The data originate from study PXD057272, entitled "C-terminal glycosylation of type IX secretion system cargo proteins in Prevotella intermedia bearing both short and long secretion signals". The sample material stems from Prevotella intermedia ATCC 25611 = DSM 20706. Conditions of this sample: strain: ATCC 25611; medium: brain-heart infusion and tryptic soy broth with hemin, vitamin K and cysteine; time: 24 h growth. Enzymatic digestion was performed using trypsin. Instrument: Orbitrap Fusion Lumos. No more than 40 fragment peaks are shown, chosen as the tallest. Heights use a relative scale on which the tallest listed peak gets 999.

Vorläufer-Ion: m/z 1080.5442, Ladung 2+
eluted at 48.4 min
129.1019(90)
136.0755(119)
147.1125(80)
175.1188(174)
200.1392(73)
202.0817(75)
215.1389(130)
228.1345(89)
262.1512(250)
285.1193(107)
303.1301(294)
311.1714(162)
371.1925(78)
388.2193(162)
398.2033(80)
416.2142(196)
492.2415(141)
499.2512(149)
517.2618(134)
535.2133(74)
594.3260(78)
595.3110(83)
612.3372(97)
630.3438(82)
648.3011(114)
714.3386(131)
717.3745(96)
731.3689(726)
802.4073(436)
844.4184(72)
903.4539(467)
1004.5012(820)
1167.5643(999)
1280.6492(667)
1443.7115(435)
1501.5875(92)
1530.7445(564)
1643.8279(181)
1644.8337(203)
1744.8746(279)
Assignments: nothing assigned
Rank 1: unknown